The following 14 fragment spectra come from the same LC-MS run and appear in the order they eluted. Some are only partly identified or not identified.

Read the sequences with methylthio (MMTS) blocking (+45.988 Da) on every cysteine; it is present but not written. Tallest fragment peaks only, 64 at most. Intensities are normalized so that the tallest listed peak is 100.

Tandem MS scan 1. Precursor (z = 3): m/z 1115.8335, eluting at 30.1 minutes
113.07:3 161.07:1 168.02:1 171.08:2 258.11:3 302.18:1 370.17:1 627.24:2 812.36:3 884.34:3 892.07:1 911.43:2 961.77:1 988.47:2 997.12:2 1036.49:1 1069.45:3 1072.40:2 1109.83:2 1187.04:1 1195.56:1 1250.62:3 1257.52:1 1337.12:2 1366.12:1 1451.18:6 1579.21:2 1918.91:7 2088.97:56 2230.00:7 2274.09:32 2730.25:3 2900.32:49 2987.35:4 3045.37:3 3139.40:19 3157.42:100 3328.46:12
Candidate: GMP(ox)GSP(ox)GGP(ox)GNDGKP(ox)GPP(ox)GSQGESGRP(ox)GP(ox)PGPSGPR
Reliability: unlikely
Measured neutral mass: 3344.479 Da
Peak labels: 161.07 [a2], 171.08 [internal-P(ox)G], 258.11 [internal-P(ox)GS], 911.43 [y19^2], 988.47 [y21^2], 1072.40 [b12], 1109.83 [precursor-18^3], 1250.62 [y13], 1257.52 [b14], 1337.12 [y28^2], 1579.21 [y34^2], 1918.91 [y20], 2088.97 [y22], 2274.09 [y24], 2730.25 [y29], 2900.32 [y31], 2987.35 [y32], 3139.40 [y34-18], 3157.42 [y34]

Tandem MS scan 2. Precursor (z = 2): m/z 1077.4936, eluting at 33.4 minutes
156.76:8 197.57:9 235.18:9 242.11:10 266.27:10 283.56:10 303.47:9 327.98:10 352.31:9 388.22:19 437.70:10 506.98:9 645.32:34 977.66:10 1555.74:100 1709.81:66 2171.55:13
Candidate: GSDGQPGPP(ox)GPP(ox)GTAGFP(ox)GSP(ox)GAK
Reliability: unlikely
Measured neutral mass: 2152.973 Da
Peak labels: 242.11 [internal-P(ox)GA], 388.22 [y4], 645.32 [y7], 1555.74 [y17], 1709.81 [y19]

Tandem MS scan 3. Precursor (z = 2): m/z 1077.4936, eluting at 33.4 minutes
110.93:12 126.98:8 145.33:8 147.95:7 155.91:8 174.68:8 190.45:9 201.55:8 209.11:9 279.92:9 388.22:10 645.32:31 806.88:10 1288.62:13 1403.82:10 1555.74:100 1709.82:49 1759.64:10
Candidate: GSDGQPGPP(ox)GPP(ox)GTAGFP(ox)GSP(ox)GAK
Reliability: unlikely
Measured neutral mass: 2152.973 Da
Peak labels: 388.22 [y4], 645.32 [y7], 806.88 [y18^2], 1288.62 [y14], 1555.74 [y17], 1709.82 [y19]

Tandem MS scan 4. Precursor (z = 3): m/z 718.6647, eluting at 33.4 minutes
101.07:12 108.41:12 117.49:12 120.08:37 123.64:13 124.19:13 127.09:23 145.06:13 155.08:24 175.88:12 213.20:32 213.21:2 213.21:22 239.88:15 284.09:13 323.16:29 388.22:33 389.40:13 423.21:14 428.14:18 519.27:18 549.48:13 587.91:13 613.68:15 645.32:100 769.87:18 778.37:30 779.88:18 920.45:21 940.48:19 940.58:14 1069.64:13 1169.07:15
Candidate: GSDGQPGPP(ox)GPP(ox)GTAGFP(ox)GSP(ox)GAK
Reliability: unlikely
Measured neutral mass: 2152.972 Da
Peak labels: 101.07 [Q immonium], 120.08 [F immonium], 127.09 [internal-PG-28], 145.06 [b2], 155.08 [internal-PG], 323.16 [y7^2], 388.22 [y4], 428.14 [b5-17], 645.32 [y7], 778.37 [y17^2], 920.45 [y10]

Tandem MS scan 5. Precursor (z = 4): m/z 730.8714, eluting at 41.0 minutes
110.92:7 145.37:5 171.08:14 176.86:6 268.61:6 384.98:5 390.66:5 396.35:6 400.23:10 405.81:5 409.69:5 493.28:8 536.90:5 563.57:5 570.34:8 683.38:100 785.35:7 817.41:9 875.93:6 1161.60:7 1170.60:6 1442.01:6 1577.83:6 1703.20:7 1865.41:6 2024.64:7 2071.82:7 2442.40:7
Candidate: GPAGPIGPP(ox)GPAGQP(ox)GDKGEGGSPGLP(ox)GIAGPR
Reliability: unlikely
Alternatives: GPAGPIGPP(ox)GPAGQPGDKGEGGSP(ox)GLP(ox)GIAGPR - unlikely; GP(ox)AGPIGPPGPAGQP(ox)GDKGEGGSPGLP(ox)GIAGPR - unlikely; GP(ox)AGPIGPPGPAGQPGDKGEGGSP(ox)GLP(ox)GIAGPR - unlikely
The site of the modification is ambiguous.
Measured neutral mass: 2919.456 Da
Peak labels (top candidate): 171.08 [internal-P(ox)G], 400.23 [y4], 493.28 [b6], 570.34 [y6], 683.38 [y7], 817.41 [b10], 875.93 [y19^2], 1170.60 [b14]

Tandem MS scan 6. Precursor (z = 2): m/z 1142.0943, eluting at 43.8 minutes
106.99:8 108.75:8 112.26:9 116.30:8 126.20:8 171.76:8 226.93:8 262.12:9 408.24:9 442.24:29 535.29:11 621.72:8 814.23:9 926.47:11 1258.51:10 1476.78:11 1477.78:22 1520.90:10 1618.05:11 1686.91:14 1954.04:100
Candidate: GSQGPP(ox)GPIGPP(ox)GLIGEQGIP(ox)GPR
Reliability: unlikely
Measured neutral mass: 2282.174 Da
Peak labels: 442.24 [y4], 535.29 [internal-PP(ox)GPIG], 926.47 [y9], 1476.78 [y15], 1686.91 [y17], 1954.04 [y20]

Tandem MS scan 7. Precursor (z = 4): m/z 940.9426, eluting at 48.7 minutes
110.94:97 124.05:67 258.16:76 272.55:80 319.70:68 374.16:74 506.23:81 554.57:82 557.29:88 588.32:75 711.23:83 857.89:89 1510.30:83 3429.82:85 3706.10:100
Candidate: GTNTGVWVGVSGSEASEALSRDPETLLGYSMVGCQR via the M+1 peak
Reliability: possible
Measured neutral mass: 3759.741 Da (M+1 peak)
Peak labels: 374.16 [b4], 857.89 [y15^2]

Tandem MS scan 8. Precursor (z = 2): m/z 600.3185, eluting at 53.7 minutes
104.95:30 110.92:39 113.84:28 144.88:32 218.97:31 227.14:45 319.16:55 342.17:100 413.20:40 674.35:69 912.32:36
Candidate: (fo)-VVDALGNAIDGK
Reliability: possible
Measured neutral mass: 1198.622 Da
Peak labels: 227.14 [b2], 319.16 [y3], 342.17 [b3], 413.20 [b4], 674.35 [y7]

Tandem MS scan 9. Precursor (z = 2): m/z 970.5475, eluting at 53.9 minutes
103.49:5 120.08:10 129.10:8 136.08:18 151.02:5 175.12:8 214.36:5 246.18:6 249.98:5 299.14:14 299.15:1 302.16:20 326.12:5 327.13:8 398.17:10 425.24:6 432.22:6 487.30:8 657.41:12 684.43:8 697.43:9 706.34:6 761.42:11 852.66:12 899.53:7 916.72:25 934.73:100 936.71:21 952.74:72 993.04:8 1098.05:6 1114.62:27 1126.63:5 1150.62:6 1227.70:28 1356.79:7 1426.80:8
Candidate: LN(deam)LTAAQLSQLEGLLQAR
Reliability: probable
Backbone bonds with an ion: 7 of 17; Protein match: EMILIN-1 (Emilin1, Q99K41); Location: 561-578; Species: Mus musculus; Measured neutral mass: 1939.080 Da
Peak labels: 175.12 [y1], 425.24 [b4-18], 487.30 [y4], 657.41 [y6], 899.53 [y8], 1114.62 [y10], 1227.70 [y11], 1426.80 [y13]

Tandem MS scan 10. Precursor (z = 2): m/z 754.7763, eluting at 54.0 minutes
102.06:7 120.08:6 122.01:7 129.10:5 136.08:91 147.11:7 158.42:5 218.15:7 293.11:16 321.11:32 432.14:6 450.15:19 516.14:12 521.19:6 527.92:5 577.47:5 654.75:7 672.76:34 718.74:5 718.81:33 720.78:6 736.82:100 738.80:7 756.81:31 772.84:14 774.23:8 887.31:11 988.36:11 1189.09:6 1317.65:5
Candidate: (fo)-EYEATLEECCAK
Reliability: probable
Backbone bonds with an ion: 8 of 11; Protein match: Albumin (ALB, P02769); Location: 375-386; Species: Bos taurus; Measured neutral mass: 1507.538 Da
Peak labels: 102.06 [E immonium], 129.10 [y1-18], 136.08 [Y immonium], 147.11 [y1], 218.15 [y2], 293.11 [a2], 321.11 [b2], 432.14 [b3-18], 450.15 [b3], 516.14 [y4], 521.19 [b4], 774.23 [y6], 887.31 [y7], 988.36 [y8]

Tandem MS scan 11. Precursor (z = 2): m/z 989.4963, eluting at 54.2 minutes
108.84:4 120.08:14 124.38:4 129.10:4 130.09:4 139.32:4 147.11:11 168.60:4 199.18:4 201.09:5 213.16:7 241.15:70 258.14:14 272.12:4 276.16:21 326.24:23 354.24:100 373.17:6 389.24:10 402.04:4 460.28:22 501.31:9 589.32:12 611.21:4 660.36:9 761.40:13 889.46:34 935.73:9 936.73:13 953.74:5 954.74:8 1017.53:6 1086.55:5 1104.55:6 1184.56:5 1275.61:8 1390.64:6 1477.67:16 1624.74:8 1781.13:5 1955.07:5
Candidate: (fo)-VLLFSDGNSQGATAEAIEK
Reliability: probable
Backbone bonds with an ion: 15 of 18; Protein match: Collagen alpha-1(VI) chain (Col6a1, Q04857); Location: 936-954; Species: Mus musculus; Measured neutral mass: 1976.978 Da
Peak labels: 120.08 [F immonium], 129.10 [y1-18], 130.09 [y1-17], 147.11 [y1], 201.09 [internal-AE], 213.16 [a2], 241.15 [b2], 258.14 [y2-18], 272.12 [internal-AEA], 276.16 [y2], 326.24 [a3], 354.24 [b3], 373.17 [internal-ATAE], 389.24 [y3], 460.28 [y4], 501.31 [b4], 589.32 [y5], 660.36 [y6], 761.40 [y7], 889.46 [y9], 1017.53 [y10], 1086.55 [y11-18], 1104.55 [y11], 1275.61 [y13], 1390.64 [y14], 1477.67 [y15], 1624.74 [y16]

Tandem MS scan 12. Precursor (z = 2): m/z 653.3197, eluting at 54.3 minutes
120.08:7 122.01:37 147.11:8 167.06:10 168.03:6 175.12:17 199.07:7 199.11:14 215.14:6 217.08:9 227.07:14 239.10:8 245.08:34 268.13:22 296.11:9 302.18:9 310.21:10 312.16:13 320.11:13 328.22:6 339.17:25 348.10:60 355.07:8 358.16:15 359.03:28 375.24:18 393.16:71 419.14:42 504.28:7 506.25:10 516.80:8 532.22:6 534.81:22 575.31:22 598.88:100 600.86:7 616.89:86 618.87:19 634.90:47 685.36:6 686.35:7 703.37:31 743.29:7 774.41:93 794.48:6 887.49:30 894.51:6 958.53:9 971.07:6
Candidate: (fo)-GLCAIAQAESLR
Reliability: probable
Backbone bonds with an ion: 9 of 11; Protein match: Small ribosomal subunit protein uS3 (Rps3, P62908); Location: 95-106; Species: Mus musculus; Measured neutral mass: 1304.625 Da
Peak labels: 175.12 [y1], 199.11 [b2], 320.11 [a3], 348.10 [b3], 375.24 [y3], 419.14 [b4], 504.28 [y4], 532.22 [b5], 575.31 [y5], 685.36 [y6-18], 686.35 [y6-17], 703.37 [y6], 774.41 [y7], 887.49 [y8], 958.53 [y9]

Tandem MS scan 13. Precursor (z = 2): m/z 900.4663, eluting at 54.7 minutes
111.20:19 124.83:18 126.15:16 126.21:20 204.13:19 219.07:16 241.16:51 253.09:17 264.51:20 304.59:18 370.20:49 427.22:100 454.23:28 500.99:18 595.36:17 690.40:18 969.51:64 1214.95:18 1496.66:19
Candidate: (fo)-VLEGLQYPFAVTSYGK
Reliability: possible
Measured neutral mass: 1798.918 Da
Peak labels: 204.13 [y2], 241.16 [b2], 370.20 [b3], 427.22 [b4], 454.23 [y4], 969.51 [y9]

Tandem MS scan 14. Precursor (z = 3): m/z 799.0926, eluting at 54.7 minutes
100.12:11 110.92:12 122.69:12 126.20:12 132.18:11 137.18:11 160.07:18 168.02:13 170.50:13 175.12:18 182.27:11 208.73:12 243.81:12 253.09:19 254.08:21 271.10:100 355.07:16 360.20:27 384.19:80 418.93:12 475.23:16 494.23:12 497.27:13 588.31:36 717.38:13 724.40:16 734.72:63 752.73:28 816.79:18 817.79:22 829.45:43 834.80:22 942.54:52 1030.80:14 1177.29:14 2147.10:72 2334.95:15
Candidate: (fo)-NQILNLTTDNANILLQIDNAR
Reliability: probable
Backbone bonds with an ion: 10 of 20; Protein match: Keratin, type I cytoskeletal 10 (KRT10, P13645); Location: 208-228; Species: Homo sapiens; Measured neutral mass: 2394.256 Da
Peak labels: 175.12 [y1], 253.09 [b2-18], 254.08 [b2-17], 271.10 [b2], 360.20 [y3], 384.19 [b3], 475.23 [y4], 497.27 [b4], 588.31 [y5], 724.40 [b6], 829.45 [y7], 942.54 [y8]

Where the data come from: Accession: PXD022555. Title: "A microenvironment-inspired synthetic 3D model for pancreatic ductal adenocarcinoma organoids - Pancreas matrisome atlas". Taxon: Mus musculus. Recorded for this sample: strain: C57BL/6; material: pancreas; health: normal; extract: extracellular matrix proteins. Proteolysis was carried out with trypsin. Acquired on Q Exactive HF-X.